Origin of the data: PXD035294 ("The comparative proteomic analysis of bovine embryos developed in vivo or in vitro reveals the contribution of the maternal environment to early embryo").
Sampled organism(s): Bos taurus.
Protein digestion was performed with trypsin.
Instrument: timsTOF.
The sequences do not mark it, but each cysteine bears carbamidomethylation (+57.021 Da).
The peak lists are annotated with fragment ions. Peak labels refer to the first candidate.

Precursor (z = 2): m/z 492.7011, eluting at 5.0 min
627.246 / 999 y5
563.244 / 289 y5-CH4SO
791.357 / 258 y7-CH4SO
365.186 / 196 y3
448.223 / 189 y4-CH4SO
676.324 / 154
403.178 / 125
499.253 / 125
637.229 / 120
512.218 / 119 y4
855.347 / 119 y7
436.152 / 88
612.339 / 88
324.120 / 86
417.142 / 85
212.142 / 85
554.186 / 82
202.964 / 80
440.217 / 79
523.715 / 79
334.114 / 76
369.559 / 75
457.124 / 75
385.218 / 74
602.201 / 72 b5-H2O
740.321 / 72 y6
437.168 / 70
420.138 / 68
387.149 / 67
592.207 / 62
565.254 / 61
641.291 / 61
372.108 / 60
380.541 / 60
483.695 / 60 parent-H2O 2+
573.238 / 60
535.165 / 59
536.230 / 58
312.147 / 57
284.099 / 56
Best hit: EDIDM(ox)AM(ox)K
Estimated probability: 0.99
Precursor error: -6.4 ppm | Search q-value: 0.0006 | Protein match: Hydroxyacyl-coenzyme A dehydrogenase, mitochondrial (HADH, F1N338) | Protein positions: 242-249 | Species: Bos taurus | Order taken from the database: A6-K8